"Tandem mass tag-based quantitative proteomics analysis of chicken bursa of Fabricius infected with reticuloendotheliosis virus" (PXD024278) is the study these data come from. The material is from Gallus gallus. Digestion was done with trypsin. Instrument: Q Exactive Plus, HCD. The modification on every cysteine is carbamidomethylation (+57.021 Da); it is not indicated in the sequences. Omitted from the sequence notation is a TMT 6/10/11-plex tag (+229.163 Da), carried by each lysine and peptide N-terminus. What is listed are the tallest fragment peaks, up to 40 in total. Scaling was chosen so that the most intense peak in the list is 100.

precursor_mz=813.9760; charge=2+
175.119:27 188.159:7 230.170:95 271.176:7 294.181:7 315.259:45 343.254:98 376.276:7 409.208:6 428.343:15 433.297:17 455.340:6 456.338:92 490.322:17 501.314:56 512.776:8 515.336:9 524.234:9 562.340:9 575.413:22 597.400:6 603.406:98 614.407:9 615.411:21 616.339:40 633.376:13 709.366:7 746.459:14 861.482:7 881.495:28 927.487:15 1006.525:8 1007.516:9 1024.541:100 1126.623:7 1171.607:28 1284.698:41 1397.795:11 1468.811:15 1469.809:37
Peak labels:
y9 1024.541
b1 343.254
b3 603.406
intact tag 230.170
b2 456.338
y4 501.314
a1 315.259
y11 1284.698
y5 616.339
y10 1171.607
y1 175.119
a3 575.413
y8 927.487
a2 428.343
y9-NH3 1007.516
internal PPVDD 524.234
y9++ 512.776
y9-H2O 1006.525
y2-NH3 271.176
b8 1126.623
internal PPV 294.181
internal PPVD 409.208
Suggested sequence: LLFPPVDDNVLR (confidence 0.99)
Molecular formula: C73[13C]4H124N17[15N]O20
Calculated monoisotopic mass: 1625.9344 Da
Intensity explained: 77%
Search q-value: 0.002
Taxon: Gallus gallus
Precursor neutral mass: 1625.937 Da
Order not fixed by the main ion series: P5-D7, N9-L11